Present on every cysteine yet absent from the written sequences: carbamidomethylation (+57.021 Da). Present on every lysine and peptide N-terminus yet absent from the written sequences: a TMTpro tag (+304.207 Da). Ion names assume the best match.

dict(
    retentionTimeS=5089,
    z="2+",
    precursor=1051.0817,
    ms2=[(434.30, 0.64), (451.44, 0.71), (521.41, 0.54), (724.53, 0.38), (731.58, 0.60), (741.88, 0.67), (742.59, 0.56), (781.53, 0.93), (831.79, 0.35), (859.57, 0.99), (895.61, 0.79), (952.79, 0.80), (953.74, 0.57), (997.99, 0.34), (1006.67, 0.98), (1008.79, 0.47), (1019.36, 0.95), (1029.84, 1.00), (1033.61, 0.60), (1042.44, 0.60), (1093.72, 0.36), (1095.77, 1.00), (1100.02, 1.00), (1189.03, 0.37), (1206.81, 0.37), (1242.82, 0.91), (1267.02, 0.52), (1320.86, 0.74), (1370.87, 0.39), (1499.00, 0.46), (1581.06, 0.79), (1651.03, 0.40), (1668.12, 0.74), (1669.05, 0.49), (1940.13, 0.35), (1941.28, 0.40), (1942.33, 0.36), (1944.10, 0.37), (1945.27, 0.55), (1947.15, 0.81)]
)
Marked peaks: {"y1 +K": 451.44, "y4 +GSE": 724.53, "y5 +G": 781.53, "y6 +N": 895.61, "y7 +L": 1008.79, "y8 +S": 1095.77, "y9 +F": 1242.82, "y10 +Q": 1370.87, "y11++ +L": 742.59, "y12 +P": 1581.06, "y13 +S": 1668.12, "b1 +E": 434.30, "b2 +S": 521.41, "b4 +PL": 731.58, "b5 +Q": 859.57, "b6 +F": 1006.67, "b7 +S": 1093.72, "b8 +L": 1206.81, "b9 +N": 1320.86, "b13": 1651.03, "precursor-H2O++": 1042.44, "y13 13C": 1669.05}
Best match: ESPLQFSLNGGSEK - 99%
PTMs: only the fixed ones; Precursor error: +6.7 ppm; Matched intensity: 58%; Protein: Rap guanine nucleotide exchange factor 6 (RAPGEF6, Q8TEU7); Residues: 539-552; Taxon: Homo sapiens; Measured neutral mass: 2100.149 Da; Order taken from the database: G11-E13

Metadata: Sample from Homo sapiens. Sample conditions: strain: Ramos; material: cells. enzyme=trypsin. For these spectra the fragmentation method was CID. The fragment scans are low resolution (about ±0.5 m/z).